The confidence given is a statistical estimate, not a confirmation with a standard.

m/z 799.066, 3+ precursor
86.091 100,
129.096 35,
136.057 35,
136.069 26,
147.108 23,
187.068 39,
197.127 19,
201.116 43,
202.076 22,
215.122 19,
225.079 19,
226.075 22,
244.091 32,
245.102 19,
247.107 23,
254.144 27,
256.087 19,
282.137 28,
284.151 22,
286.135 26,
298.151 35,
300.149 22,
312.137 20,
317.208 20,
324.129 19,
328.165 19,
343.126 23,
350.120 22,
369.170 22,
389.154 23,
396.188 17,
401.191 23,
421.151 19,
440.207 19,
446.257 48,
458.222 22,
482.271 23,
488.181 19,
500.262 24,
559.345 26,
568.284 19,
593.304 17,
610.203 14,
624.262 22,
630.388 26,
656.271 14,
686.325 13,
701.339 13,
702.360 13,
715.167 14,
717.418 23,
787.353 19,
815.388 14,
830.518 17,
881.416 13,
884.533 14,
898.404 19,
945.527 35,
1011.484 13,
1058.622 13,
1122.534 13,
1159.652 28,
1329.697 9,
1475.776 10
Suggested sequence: ADLTMAM(+15.99)VNSGETIDLSAIEGIK
How sure: about even
Lower-ranked matches: ADLTM(+15.99)AMVNSGETIDLSAIEGIK - about even
Positional isomers that this scan does not fully resolve.
Species: Bacillus subtilis
Fragment ions (best match): 187.07 is b2; 215.12 is y4-NH3^2+; 446.26 is y4; 559.35 is y5; 630.39 is y6; 717.42 is y7; 945.53 is y9; 1058.62 is y10; 1159.65 is y11

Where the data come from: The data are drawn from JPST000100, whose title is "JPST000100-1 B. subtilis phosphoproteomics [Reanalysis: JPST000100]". Sample source (organism): Bacillus subtilis. The sample: extract: phosphopeptide enrichment. Proteins were proteolysed with trypsin. MS/MS acquired on TripleTOF 5600.